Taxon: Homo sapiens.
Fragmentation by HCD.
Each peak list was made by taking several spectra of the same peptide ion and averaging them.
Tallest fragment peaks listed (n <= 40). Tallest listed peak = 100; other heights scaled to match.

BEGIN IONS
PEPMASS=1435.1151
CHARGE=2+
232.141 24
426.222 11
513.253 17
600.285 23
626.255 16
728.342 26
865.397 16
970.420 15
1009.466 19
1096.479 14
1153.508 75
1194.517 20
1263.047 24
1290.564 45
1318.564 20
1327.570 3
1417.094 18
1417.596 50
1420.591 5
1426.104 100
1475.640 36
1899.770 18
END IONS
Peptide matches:
- SEQHGSSSGLSSSYGQHGSGSHQSSGHGR (confidence 99%)
Mods: none | Molecular formula: C112H169N43O47 | Calculated monoisotopic mass: 2868.2156 Da | Matched intensity: 84% | Cleavages seen: 15 of 28 | From protein: Hornerin (HRNR, Q86YZ3) | Organism: Homo sapiens | Residues whose order the peaks leave open: S1-Q3, G5-S6, S7-L10, S11-Y14, G15-Q16, G20-S21, G26-H27, G28-R29
Identified fragments: y2 at 232.14, y4 at 426.22, y5 at 513.25, y6 at 600.29, b6 at 626.26, y7 at 728.34, y8 at 865.40, b10 at 970.42, y10 at 1009.47, y11 at 1096.48, y12 at 1153.51, y25++ at 1194.52, y26++ at 1263.05, y13 at 1290.56, y27-NH3++ at 1318.56, prec-H2O++ at 1426.10, y15 at 1475.64